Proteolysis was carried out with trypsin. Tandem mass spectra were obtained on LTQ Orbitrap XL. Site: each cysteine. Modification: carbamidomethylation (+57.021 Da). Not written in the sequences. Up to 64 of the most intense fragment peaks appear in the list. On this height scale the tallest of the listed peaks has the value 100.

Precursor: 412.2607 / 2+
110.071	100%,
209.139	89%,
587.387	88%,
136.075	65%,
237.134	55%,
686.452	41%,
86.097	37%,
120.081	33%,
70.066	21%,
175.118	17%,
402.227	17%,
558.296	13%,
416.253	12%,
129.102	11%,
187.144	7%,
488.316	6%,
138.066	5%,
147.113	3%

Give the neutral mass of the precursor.
From (m/z − 1.00728) × 2 we get 822.507 Da.

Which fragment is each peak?
y1 +R = 175.118, y4 +VTL = 488.316, y5 +V = 587.387, y6 +V = 686.452, b2 +HV = 237.134, a2 = 209.139, imm. L/I = 86.097, imm. H = 110.071

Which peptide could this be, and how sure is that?
HVVVTLR (prob. 0.98)

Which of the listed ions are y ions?
y1, y4, y5 and y6.

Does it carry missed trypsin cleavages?
No missed cleavages.